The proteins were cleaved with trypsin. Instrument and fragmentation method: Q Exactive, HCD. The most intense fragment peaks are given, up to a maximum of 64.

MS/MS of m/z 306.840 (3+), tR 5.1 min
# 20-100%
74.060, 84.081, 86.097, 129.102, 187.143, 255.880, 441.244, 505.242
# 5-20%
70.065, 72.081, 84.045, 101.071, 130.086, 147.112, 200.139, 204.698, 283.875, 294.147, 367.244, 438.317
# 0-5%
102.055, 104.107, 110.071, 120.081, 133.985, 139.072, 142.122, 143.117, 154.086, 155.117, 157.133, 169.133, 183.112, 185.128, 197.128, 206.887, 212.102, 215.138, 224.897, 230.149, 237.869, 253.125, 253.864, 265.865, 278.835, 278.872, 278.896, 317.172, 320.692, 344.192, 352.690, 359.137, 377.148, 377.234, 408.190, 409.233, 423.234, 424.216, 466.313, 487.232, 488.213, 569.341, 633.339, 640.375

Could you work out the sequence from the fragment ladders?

The precursor at m/z 306.840 with charge 3+ has a neutral mass of 917.498 Da.

Starting from water plus a proton (19.018), the y series reads from the C-terminus:
y1 147.112: +128.094 = K
y2 294.147: +147.035 = M(+15.99)
y3 408.190: +114.043 = N
y4 505.242: +97.052 = P
y5 633.339: +128.097 = K
Delta mass, final y ion to intact peptide (MH+): 285.17 = a gap that may be V + W (this step gives no order)

These steps get as far as {285.17}KPNM(ox)K, leaving the gaps open.

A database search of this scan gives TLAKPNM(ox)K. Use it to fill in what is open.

- TLA: calculated 285.169, observed 285.17
The peptide's calculated mass is 917.500 Da.

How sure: 0.99
Explained peaks: 147.112 [y1 +K]; 74.060 [y1^2]; 294.147 [y2 +M(ox)]; 408.190 [y3 +N]; 505.242 [y4 +P]; 253.125 [y4^2]; 633.339 [y5 +K]; 317.172 [y5^2]; 352.690 [y6^2 +A]; 409.233 [y7^2 +L]; 215.138 [b2 +TL]; 129.102 [y1-18]; 130.086 [y1-17]; 230.149 [y2-64]; 344.192 [y3-64]; 441.244 [y4-64]; 487.232 [y4-18]; 488.213 [y4-17]; 569.341 [y5-64]; 640.375 [y6-64]; 320.692 [y6-64^2]; 377.234 [y7-64^2]; 197.128 [b2-18]; 187.143 [a2]; 359.137 [int. PNM(ox)]; 70.065 [immonium P]; 84.081 [immonium K-17]; 86.097 [immonium L/I]